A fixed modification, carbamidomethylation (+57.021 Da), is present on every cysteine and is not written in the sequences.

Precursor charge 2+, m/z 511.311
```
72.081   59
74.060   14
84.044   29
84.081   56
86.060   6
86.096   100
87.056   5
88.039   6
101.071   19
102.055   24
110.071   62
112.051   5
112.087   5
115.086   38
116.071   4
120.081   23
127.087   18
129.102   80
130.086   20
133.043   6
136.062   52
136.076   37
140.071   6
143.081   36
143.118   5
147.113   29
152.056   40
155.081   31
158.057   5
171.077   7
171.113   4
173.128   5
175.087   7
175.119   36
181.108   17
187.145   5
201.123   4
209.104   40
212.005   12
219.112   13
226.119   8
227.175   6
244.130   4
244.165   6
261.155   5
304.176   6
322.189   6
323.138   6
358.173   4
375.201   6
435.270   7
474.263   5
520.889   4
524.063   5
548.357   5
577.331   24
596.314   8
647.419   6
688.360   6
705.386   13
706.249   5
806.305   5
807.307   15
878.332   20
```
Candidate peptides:
- HALILVNNK [very strong]
Modified residues: none
Formula: C46H80N14O12
Bonds covered: 7 of 8
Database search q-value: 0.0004
Source protein: Decorin (DCN, P07585)
Residues: 108-116
Species: Homo sapiens
Precursor neutral mass: 1020.607 Da
Cleavage: one end was not made by the enzyme
Order taken from the database: H1-A2
Marked peaks:
```
72.081   59 [imm V]
74.060   14 [?]
84.044   29 [?]
84.081   56 [imm K-17]
86.060   6 [?]
86.096   100 [imm L/I]
87.056   5 [imm N]
88.039   6 [?]
101.071   19 [?]
102.055   24 [?]
110.071   62 [imm H]
112.051   5 [?]
112.087   5 [?]
115.086   38 [?]
116.071   4 [?]
120.081   23 [?]
127.087   18 [?]
129.102   80 [y1-18]
130.086   20 [y1-17]
133.043   6 [?]
136.062   52 [?]
136.076   37 [?]
140.071   6 [?]
143.081   36 [?]
143.118   5 [?]
147.113   29 [y1]
152.056   40 [?]
155.081   31 [?]
158.057   5 [?]
171.077   7 [?]
171.113   4 [?]
173.128   5 [?]
175.087   7 [?]
175.119   36 [?]
181.108   17 [a2]
187.145   5 [?]
201.123   4 [?]
209.104   40 [b2]
212.005   12 [?]
219.112   13 [?]
226.119   8 [?]
227.175   6 [?]
244.130   4 [y2-17]
244.165   6 [?]
261.155   5 [y2]
304.176   6 [b3-18]
322.189   6 [b3]
323.138   6 [?]
358.173   4 [y3-17]
375.201   6 [y3]
435.270   7 [b4]
474.263   5 [y4]
520.889   4 [?]
524.063   5 [?]
548.357   5 [b5]
577.331   24 [?]
596.314   8 [?]
647.419   6 [b6]
688.360   6 [?]
705.386   13 [?]
706.249   5 [?]
806.305   5 [?]
807.307   15 [?]
878.332   20 [?]
```

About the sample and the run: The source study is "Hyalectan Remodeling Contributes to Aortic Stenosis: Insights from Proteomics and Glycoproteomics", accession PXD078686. The analysed material came from Homo sapiens. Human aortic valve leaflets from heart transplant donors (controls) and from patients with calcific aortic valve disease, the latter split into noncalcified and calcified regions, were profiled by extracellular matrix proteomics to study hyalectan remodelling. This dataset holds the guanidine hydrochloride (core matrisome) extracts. Experimental condition: material: aortic valve leaflet; extract: 4 M guanidine hydrochloride extract (core matrisome), deglycosylated. Cleaved with trypsin. Spectra were recorded on Q Exactive HF using HCD fragmentation.